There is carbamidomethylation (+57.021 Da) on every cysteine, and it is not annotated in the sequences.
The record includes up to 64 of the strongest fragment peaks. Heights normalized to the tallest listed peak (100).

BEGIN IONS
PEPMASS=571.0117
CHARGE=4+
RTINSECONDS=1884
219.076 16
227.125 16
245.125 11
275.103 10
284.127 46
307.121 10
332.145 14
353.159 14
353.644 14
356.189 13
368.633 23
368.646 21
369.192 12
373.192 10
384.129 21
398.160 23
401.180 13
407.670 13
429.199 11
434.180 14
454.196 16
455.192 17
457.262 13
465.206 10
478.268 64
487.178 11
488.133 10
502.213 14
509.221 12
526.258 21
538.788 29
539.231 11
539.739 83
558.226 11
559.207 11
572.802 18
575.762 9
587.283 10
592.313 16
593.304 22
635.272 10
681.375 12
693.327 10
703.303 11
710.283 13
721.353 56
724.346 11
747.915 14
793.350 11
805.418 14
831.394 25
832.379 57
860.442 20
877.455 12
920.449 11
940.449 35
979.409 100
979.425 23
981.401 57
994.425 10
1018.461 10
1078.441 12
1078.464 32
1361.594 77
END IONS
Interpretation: MDHSQHTAAVPADAQENSPFK (good, 90%)
Modifications: none | Theoretical neutral mass: 2280.0229 Da | Mass error: -2.3 ppm | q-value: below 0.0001 | Organism: Flavobacterium johnsoniae | Order not shown by the fragments: M1-H3, S4-H6, T7-A9, P11-D13, A14-Q15, S18-P19, F20-K21
Fragment assignments: internal PAD at 284.13, internal HSQ at 353.16, b6 2+ at 368.65, b3 at 384.13, y4 at 478.27, b10 2+ at 539.74, y5 at 592.31, y6 at 721.35, y7-H2O at 831.39, y7-NH3 at 832.38, y8 at 920.45, y18-H2O 2+ at 940.45, b9 at 979.41, b19 2+ at 994.43, y9-NH3 at 1018.46, b10 at 1078.46, b13 at 1361.59

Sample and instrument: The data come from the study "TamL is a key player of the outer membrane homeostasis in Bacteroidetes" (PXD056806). Source species: Flavobacterium johnsoniae. Sample conditions: medium: CYE medium. Proteolytic enzyme: trypsin. The instrument in this experiment was timsTOF Pro.